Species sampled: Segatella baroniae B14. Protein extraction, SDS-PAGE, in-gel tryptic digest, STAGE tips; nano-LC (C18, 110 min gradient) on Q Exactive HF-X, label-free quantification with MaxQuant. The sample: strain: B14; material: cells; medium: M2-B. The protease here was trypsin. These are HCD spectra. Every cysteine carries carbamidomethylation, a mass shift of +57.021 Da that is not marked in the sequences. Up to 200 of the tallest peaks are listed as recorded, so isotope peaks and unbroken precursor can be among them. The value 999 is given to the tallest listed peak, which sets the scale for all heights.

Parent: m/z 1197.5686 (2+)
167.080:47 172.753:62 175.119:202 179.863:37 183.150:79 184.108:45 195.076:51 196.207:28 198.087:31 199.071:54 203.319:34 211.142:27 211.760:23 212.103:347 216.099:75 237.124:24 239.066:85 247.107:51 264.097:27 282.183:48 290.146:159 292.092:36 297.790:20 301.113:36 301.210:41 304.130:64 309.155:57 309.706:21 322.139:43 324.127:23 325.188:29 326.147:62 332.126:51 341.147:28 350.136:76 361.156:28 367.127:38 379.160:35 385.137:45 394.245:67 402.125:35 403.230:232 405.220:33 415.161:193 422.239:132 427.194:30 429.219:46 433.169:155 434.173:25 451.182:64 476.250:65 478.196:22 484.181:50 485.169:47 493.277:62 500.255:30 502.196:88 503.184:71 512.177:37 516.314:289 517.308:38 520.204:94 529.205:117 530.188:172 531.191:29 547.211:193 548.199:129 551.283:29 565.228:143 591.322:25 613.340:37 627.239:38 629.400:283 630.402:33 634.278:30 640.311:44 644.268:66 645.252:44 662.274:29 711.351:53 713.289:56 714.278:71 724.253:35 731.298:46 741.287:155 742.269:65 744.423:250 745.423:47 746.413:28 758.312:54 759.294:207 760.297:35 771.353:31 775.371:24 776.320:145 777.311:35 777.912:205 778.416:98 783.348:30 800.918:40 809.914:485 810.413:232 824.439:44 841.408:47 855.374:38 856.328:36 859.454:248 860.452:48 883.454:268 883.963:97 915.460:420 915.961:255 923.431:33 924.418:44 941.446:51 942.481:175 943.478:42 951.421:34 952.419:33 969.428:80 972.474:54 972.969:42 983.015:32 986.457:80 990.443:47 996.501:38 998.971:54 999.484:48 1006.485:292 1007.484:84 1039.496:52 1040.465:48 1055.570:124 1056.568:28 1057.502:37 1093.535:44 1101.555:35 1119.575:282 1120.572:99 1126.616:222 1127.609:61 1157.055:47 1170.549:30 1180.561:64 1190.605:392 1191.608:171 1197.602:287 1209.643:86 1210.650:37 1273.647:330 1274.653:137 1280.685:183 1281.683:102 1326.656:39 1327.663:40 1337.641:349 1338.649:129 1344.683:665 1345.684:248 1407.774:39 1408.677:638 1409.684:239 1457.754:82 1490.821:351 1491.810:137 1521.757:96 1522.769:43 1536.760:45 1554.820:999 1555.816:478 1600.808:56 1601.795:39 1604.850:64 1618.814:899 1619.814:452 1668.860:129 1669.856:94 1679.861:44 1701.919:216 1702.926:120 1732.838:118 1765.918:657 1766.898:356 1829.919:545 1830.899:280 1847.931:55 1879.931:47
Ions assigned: y1 = 175.12, y2 = 290.15, y3 = 403.23, y4 = 516.31, y5 = 629.40, y6 = 744.42, y7 = 859.45, y8 = 1006.49, y9 = 1119.58, y10 = 1190.61, y11 = 1337.64, y12 = 1408.68, y13 = 1521.76, y14 = 1618.81, y14(2+) = 809.91, y16 = 1829.92, y16(2+) = 915.46, y17(2+) = 972.47, b3 = 350.14, b4 = 451.18, b5 = 565.23, b6 = 662.27, b7 = 776.32, b9 = 986.46, b10 = 1057.50, y9-CH4SO = 1055.57, y9-H2O = 1101.56, y10-CH4SO = 1126.62, y11-CH4SO = 1273.65, y12-CH4SO = 1344.68, y14-CH4SO = 1554.82, y14-H2O = 1600.81, y14-CH4SO(2+) = 777.91, y15-CH4SO = 1668.86, y16-CH4SO = 1765.92, y16-CH4SO(2+) = 883.45, b3-H2O = 332.13, b4-H2O = 433.17, b5-H2O = 547.21, b5-NH3 = 548.20, b6-H2O = 644.27, b6-NH3 = 645.25, b7-H2O = 758.31, b7-NH3 = 759.29, b9-NH3 = 969.43, b10-NH3 = 1040.47, a3 = 322.14, a6 = 634.28, int PI-CO = 183.15, int NP-CO = 184.11, int TN-H2O = 198.09, int PI = 211.14, int NP = 212.10, int TN = 216.10, int PIA = 282.18, int PNP = 309.16, int NPI = 325.19, int NPN = 326.15, int YTN = 379.16, int PNPI = 422.24, int TNPN = 427.19, int PIAM[Oxidation] = 429.22, int PNPIA = 493.28, int PIAM[Oxidation]A = 500.26, int PIAM[Oxidation]AL = 613.34, int PNPIAM[Oxidation] = 640.31, b4-H2O isotope = 434.17, y5 isotope = 630.40, y6 isotope = 745.42, b7-NH3 isotope = 760.30, y14-CH4SO(2+) isotope = 778.42, y14(2+) isotope = 810.41, y7 isotope = 860.45, y16-CH4SO(2+) isotope = 883.96, y16(2+) isotope = 915.96, y17(2+) isotope = 972.97, y8 isotope = 1007.48, y9-CH4SO isotope = 1056.57, y9 isotope = 1120.57, y10 isotope = 1191.61, y11-CH4SO isotope = 1274.65, y11 isotope = 1338.65, y12-CH4SO isotope = 1345.68, y12 isotope = 1409.68, y13 isotope = 1522.77, y14-CH4SO isotope = 1555.82, y14 isotope = 1619.81, y15-CH4SO isotope = 1669.86
ID: EGYTNPNPIAM[Oxidation]ALM[Oxidation]DDILLDR (99%)
Modified residues: oxidation on M11 and oxidation on M14 | Chemical formula: C102H164N26O36S2 | Calculated mass: 2393.1243 Da | Intensity explained: 70% | Bonds covered: 18 of 20 | Precursor neutral mass: 2393.123 Da | Stretches of unproven order: E1-Y3